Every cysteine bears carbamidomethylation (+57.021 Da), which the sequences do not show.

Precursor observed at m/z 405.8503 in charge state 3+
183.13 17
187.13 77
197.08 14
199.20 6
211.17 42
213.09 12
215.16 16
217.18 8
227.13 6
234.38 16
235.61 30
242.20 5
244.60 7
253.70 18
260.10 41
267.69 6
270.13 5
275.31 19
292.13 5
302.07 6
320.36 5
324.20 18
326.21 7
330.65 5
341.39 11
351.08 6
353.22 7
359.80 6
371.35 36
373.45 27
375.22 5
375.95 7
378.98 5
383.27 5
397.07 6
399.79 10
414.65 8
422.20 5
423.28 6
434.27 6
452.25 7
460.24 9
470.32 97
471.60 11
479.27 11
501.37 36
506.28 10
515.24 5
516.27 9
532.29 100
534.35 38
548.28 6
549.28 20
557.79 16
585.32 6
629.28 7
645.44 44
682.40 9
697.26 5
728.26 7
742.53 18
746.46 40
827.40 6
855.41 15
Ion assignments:
| m/z | ion |
|---|---|
| 373.45 | y3 +PEK |
| 187.13 | y3^2+ |
| 423.28 | b3 +M(+15.99)QF |
| 422.20 | b7^2+ |
Candidate peptides:
  M(+15.99)QFSFEGPEK - high
Mods: oxidation on M1
Chemical formula: C54H78N12O18S
Error: +1.1 ppm
Matched intensity: 11%
Bonds covered: 2 of 9
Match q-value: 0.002
From protein: IQ motif and SEC7 domain-containing protein 1 (Iqsec1, Q8R0S2)
Taxon: Mus musculus
Stretches of unproven order: M1-F3, S4-G7, P8-K10

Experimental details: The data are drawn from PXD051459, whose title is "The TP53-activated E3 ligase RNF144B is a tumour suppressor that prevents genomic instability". The sample was taken from Mus musculus. Sample details: material: oncogene-expressing (E1A, HRas G12V) mouse embryonic fibroblasts; genotype: Rnf144b knockdown (shRNA); medium: DMEM with 10% FBS. Peptides were generated by digestion with trypsin. Run on Orbitrap Eclipse, fragmented with HCD. Low-resolution MS/MS; allow 0.5 m/z on fragment masses.